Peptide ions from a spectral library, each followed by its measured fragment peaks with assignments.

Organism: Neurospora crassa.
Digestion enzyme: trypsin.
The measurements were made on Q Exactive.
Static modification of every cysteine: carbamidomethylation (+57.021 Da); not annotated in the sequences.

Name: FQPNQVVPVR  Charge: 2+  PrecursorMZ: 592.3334
(101.5630,15), (103.0540,18)
(110.0710,182), (112.0880,13) Imm-R-NH3
(112.9650,15), (120.0810,999) Imm-F
(129.1020,211), (130.0860,54)
(131.0820,16), (136.0750,75)
(141.1020,15), (147.1120,110)
(158.0930,29) y1-NH3, (159.0760,36)
(165.1020,402), (167.0810,23)
(171.1130,30), (175.1190,177) y1
(182.0930,16), (184.1090,60) PN-CO internal
(185.1650,18), (186.0890,16)
(187.1440,20), (197.1280,17) VP internal
(200.1380,28) QV-CO internal, (212.0660,20)
(212.1030,129) PN internal, (223.1550,87)
(228.1320,16) QV internal, (233.1640,153)
(242.0800,65), (248.1380,15) a2
(251.1500,115), (259.1070,126) b2-NH3
(260.1970,22), (261.1590,36)
(272.1710,118), (276.1340,113) b2
(280.1350,17), (294.1810,81)
(300.1560,63), (323.1340,16)
(333.1740,17), (340.1600,149) QPN internal
(346.2210,29), (354.2120,64) y3-NH3
(364.2330,78), (371.2400,256) y3
(377.1830,18), (394.2120,15)
(397.7330,15) y7-NH3^2, (400.2290,34)
(405.2100,19), (422.2030,34)
(439.2270,122) PNQV internal, (446.2610,15)
(452.2170,16), (454.7670,19) y8^2
(470.3080,171) y4, (478.3230,26)
(510.3020,20), (513.3130,18)
(538.2950,27) PNQVV internal, (569.3760,137) y5
(610.3670,181), (697.4320,196) y6
(794.4330,29), (811.4660,171)
(891.5030,20) y8-NH3, (908.5320,836) y8
(910.5230,60), (925.4790,148)
(1019.5530,19) y9-NH3, (1088.1040,18)
Confidence: secure

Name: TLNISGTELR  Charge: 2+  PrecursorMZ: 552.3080
(101.0720,185), (102.0560,29) Imm-E
(104.0530,129), (110.0720,112)
(112.0880,64) Imm-R-NH3, (113.0720,60)
(115.0870,64), (116.0710,27)
(120.0810,380), (129.0670,28)
(129.1030,361), (130.0870,164)
(136.0630,50), (136.0760,95)
(139.0870,47), (141.0660,72)
(141.1020,105), (142.0870,74)
(143.1180,121), (147.1130,181)
(155.0810,42), (155.1190,56)
(158.0930,183) y1-NH3, (167.0820,83)
(169.0980,80), (169.1340,86)
(171.1130,119), (173.1300,54)
(175.1190,360) y1, (183.1140,82)
(184.0740,107), (185.1650,115)
(186.0880,93), (186.1250,48)
(187.1090,94), (187.1450,999) a2
(195.1140,68), (197.1290,56) b2-H2O
(199.1810,53), (200.1390,240)
(201.1240,79), (203.1220,241)
(211.1460,20), (213.1600,91)
(215.1400,320) b2, (217.1370,62)
(218.1510,22), (219.1500,90)
(221.1300,47), (226.1200,53)
(228.1350,132), (231.1170,115)
(238.1190,23), (240.1360,55) ISG-H2O internal
(242.1520,23), (247.1440,101)
(254.1580,51), (258.1450,23) ISG internal
(259.1060,23), (261.1590,29)
(264.1350,25), (271.1420,27)
(271.1770,54) y2-NH3, (272.1720,95)
(282.1460,26), (288.2030,194) y2
(294.1820,25), (297.1590,27)
(299.1380,27), (299.1730,63)
(302.6820,55), (302.7240,37)
(311.1730,57) b3-H2O, (318.1780,88)
(323.1740,21), (329.1820,146) b3
(339.1650,22), (357.1390,21)
(362.1130,50), (367.2010,21)
(378.1780,21), (449.2180,65)
(465.9090,65), (466.5770,20)
(518.2750,53), (536.2510,90)
(575.3160,137) y5, (644.3410,22) y6-H2O
(645.3310,24), (647.3130,58)
(661.3190,63), (662.3470,479) y6
(706.3610,49), (760.4000,83)
(775.4310,148) y7, (807.4080,60)
(859.4690,108), (872.4510,68) y8-NH3
(873.4650,66), (889.4750,336) y8
Confidence: secure

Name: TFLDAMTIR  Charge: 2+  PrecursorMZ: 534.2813
(101.0710,143), (104.0530,68) Imm-M
(110.0720,340), (112.0870,44) Imm-R-NH3
(115.0870,45), (116.0710,66)
(120.0810,674) Imm-F, (127.0870,75)
(129.1020,200), (130.0650,42)
(130.0860,62), (136.0760,186)
(138.0550,210), (141.0660,107)
(143.1180,60), (147.1130,89)
(155.0820,53), (157.1330,58)
(158.0920,112) y1-NH3, (159.0770,61)
(159.0920,83), (169.0970,42)
(171.0920,44), (171.1130,87)
(173.0920,22), (173.1280,377)
(175.1190,532) y1, (176.1070,52)
(177.1020,66), (183.1490,88)
(185.1280,47), (185.1650,56)
(187.0720,75), (187.1080,50)
(187.1440,62), (197.1280,25)
(199.1080,44), (199.1800,117)
(200.1400,19), (201.1230,323)
(202.0530,41), (203.0660,36)
(203.1190,22), (205.0990,39)
(207.1130,134), (209.1040,22)
(211.1440,61), (215.1390,47)
(217.1350,19), (219.1490,86)
(221.1280,999) a2, (227.1750,50)
(228.1330,42), (229.1180,58)
(233.1650,66), (235.1080,76)
(247.1440,48), (249.1230,208) b2
(251.1500,19), (266.1240,37)
(271.1760,38) y2-NH3, (274.1850,24)
(288.2020,22) y2, (290.1450,137)
(294.1810,41), (300.1540,34) LDA internal
(302.1340,72), (305.1610,25)
(314.2080,42), (322.1860,96)
(346.1760,48), (348.1940,21)
(365.1900,18), (387.2700,19)
(389.2510,23) y3, (400.2280,19)
(409.1740,20), (417.2490,40)
(445.2450,55), (474.2480,76)
(486.3390,40), (497.2830,20)
(520.2940,94) y4, (591.3280,347) y5
(609.2440,21), (623.3980,97)
(639.2720,141), (680.2860,68)
(688.3330,21), (706.3550,312) y6
(751.4560,103), (752.3460,95)
(761.4320,22), (797.4870,20)
(819.4400,384) y7, (850.5320,78)
(851.5130,59), (865.4330,60)
(997.5850,52), (998.5880,60)
Confidence: secure

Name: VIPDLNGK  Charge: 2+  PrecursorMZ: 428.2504
(110.0720,15), (112.0870,12)
(115.0870,11), (120.0810,162)
(129.1020,167) y1-H2O, (130.0870,77) y1-NH3
(136.0620,68), (136.0760,104)
(141.1030,15), (147.1130,107) y1
(158.0930,14), (167.0830,23)
(175.1190,74), (176.1070,44)
(185.0920,98) PD-CO internal, (185.1650,999) a2
(186.1250,37) y2-H2O, (187.1440,57)
(195.0760,11), (201.1240,49) DL-CO internal
(204.1350,197) y2, (208.9540,37)
(213.0870,368) PD internal, (213.1600,143) b2
(221.1290,35), (228.1350,12) LN internal
(229.1190,31) DL internal, (252.0990,11)
(256.1290,14), (282.1100,12)
(283.1410,57), (285.1580,15) LNG internal
(298.1780,25), (301.1510,132) y3-NH3
(302.6880,19), (302.7270,19)
(313.6620,15) y6-NH3^2, (318.1770,212) y3
(319.1640,38), (322.1740,218) y6^2
(326.1710,111) IPD internal, (359.0310,30)
(367.1250,24), (395.1930,23)
(396.2250,14), (412.2200,13)
(413.2570,19), (414.2370,81) y4-NH3
(431.2620,248) y4, (432.2590,38)
(440.2140,73) PDLN internal, (441.2080,30)
(480.2130,22), (497.2390,25) PDLNG internal
(498.2270,10), (511.2510,20)
(515.2480,29), (529.2630,45) y5-NH3
(546.2890,252) y5, (605.3270,28)
(608.3060,11), (625.3310,38) y6-H2O
(626.3130,76) y6-NH3, (643.3410,320) y6
Confidence: secure